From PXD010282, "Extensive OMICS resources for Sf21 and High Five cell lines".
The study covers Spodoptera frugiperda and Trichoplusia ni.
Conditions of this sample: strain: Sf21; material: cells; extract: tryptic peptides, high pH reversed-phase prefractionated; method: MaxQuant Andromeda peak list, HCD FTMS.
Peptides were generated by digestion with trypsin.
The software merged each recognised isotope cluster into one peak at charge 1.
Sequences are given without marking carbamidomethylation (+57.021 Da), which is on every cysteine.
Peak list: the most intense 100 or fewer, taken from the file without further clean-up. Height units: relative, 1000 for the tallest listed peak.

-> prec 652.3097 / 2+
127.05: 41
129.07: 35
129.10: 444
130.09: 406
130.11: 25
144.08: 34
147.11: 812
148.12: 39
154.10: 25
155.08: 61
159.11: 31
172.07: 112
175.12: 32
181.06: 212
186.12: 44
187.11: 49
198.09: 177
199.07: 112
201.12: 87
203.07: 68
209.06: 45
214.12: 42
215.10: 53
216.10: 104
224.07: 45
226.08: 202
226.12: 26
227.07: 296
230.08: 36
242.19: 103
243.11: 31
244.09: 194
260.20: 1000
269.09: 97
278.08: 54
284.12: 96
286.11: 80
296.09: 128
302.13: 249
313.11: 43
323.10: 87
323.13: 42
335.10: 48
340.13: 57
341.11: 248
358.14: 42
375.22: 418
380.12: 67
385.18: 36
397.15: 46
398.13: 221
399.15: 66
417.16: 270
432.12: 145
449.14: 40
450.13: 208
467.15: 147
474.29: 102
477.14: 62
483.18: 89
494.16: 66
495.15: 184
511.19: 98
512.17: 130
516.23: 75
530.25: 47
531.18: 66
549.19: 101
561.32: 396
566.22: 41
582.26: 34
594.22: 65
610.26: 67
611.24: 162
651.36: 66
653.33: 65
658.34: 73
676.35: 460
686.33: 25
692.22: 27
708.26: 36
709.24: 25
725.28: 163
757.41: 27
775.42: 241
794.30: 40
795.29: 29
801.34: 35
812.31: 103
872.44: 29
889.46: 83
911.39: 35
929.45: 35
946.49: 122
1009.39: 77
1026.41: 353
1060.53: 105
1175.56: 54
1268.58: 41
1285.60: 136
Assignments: y_1 = 147.11 | y_2 = 260.20 | y_3 = 375.22 | y_4 = 474.29 | y_5 = 561.32 | y_6 = 676.35 | y_7 = 775.42 | y_8 = 889.46 | y_9 = 946.49 | y_10 = 1060.53 | y_11 = 1175.56 | b_2 = 244.09 | b_3 = 358.14 | y_1-H2O = 129.10 | y_1-NH3 = 130.09 | y_2-H2O = 242.19 | y_6-H2O = 658.34 | y_7-H2O = 757.41 | y_8-NH3 = 872.44 | y_9-NH3 = 929.45 | b_2-H2O = 226.08 | b_2-NH3 = 227.07 | b_3-H2O = 340.13 | b_3-NH3 = 341.11 | b_4-H2O = 397.15 | b_4-NH3 = 398.13 | b_5-H2O = 511.19 | b_5-NH3 = 512.17 | b_6-H2O = 610.26 | b_6-NH3 = 611.24 | b_7-H2O = 725.28 | b_8-H2O = 812.31 | b_9-H2O = 911.39 | b_10-H2O = 1026.41 | a_2 = 216.10 | internal NG-CO = 144.08 | internal SV-CO = 159.11 | internal NG = 172.07 | internal NV-CO = 186.12 | internal SV = 187.11 | internal DS = 203.07 | internal NV = 214.12 | internal VD = 215.10 | internal DN = 230.08 | internal VDS-H2O = 284.12 | internal NGN = 286.11 | internal VDS = 302.13 | internal NGNV = 385.18 | internal DSVD = 417.16 | y_1-H2O+i = 130.11 | y_1+i = 148.12
Putative peptide: QDNGNVDSVDIK
Estimated confidence: 99%
Lower-ranked matches: nothing close
Modified residues: none
Elemental formula: C52H86N16O23
Calculated monoisotopic mass: 1302.6052 Da
Explained intensity: 71%
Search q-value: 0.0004
Species: Spodoptera frugiperda
Measured neutral mass: 1302.605 Da
Order not fixed by the main ion series: none